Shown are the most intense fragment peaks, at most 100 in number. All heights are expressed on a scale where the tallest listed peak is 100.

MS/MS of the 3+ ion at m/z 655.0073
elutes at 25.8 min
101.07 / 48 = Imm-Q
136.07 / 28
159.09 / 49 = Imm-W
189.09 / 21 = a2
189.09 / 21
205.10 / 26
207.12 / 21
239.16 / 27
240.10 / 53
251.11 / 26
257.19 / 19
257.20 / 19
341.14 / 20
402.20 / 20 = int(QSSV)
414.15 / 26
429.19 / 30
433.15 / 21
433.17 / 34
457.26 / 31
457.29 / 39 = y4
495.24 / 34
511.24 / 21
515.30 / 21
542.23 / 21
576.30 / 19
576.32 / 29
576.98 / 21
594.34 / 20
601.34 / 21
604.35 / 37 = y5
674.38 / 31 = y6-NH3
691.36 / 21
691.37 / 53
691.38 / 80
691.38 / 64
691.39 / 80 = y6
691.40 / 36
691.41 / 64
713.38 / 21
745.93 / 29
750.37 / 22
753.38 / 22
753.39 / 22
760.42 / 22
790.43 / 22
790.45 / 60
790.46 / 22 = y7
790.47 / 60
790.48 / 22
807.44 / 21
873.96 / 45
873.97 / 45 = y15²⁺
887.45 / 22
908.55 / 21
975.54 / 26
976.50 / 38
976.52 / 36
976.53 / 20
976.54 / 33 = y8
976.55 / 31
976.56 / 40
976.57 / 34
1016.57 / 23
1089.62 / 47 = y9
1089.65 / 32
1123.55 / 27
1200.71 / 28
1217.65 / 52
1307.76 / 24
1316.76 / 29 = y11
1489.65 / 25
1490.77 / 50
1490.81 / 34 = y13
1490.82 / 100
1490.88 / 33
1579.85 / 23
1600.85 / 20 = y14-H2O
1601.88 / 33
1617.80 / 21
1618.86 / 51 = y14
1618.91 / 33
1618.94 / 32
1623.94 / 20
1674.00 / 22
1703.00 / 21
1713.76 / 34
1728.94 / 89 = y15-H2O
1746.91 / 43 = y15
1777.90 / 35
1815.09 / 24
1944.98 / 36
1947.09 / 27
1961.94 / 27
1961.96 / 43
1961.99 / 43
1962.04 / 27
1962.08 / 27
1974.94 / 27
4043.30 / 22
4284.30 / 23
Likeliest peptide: SEQQSSVQLWVSFGRKP (0.99)
Mods: none | Monoisotopic mass: 1961.9959 Da | Explained intensity: 22% | Protein: Sortilin-related receptor (SORL1, Q92673) | Taxon: Homo sapiens | Measured neutral mass: 1962.000 Da

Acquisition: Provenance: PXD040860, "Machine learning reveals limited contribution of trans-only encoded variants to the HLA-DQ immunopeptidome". Organism of origin: Homo sapiens. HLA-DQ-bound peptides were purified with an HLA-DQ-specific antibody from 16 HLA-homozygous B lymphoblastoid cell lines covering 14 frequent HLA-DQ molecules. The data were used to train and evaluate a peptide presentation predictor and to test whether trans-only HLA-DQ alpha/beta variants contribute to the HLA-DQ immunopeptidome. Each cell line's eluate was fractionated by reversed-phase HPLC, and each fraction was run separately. Keep in mind that nobody digested this sample with a protease before measuring it. The experiment used TripleTOF 5600 as its mass spectrometer.